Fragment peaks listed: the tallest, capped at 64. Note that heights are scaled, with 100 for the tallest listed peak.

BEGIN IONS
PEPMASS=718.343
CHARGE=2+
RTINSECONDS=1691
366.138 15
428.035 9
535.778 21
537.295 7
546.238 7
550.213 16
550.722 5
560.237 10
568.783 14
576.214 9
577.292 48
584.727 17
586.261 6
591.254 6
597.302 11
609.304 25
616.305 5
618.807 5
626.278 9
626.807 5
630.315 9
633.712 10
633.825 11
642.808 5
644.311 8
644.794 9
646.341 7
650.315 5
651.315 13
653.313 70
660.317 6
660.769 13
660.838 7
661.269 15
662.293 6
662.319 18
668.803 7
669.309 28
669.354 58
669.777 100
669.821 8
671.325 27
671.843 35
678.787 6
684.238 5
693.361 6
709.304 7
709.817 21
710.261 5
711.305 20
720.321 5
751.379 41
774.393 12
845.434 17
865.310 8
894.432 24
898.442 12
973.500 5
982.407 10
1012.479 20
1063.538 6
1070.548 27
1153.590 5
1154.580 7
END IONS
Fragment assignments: {"y5": 646.34, "y6 +Q": 774.39, "y7 +A": 845.43, "y8 +Q": 973.50, "y9 +P": 1070.55, "y9^2": 535.78, "y10^2 +T(ph)": 626.28, "b3 +AIT(ph)": 366.14, "b5 +PQ": 591.25, "b6 +A": 662.29, "y10-H3PO4": 1153.59, "y10-H3PO4^2": 577.29, "b10-H3PO4": 1063.54, "prec-H3PO4^2": 669.35}
ID: AIT(ph)PQAQEELQK (confidence 0.99)
PTMs: phosphorylation on T3
Formula: C58H99N16O24P
Monoisotopic mass: 1434.6756 Da
Share of listed intensity explained: 24%
Source protein: A-kinase anchor protein 12 (AKAP12, Q02952)
Location: 1758-1769
Precursor neutral mass: 1434.671 Da
Residues the ladder does not order: A1-I2, E8-K12

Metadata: Species of origin: Homo sapiens. For digestion, trypsin was used. The instrument used was autoflex.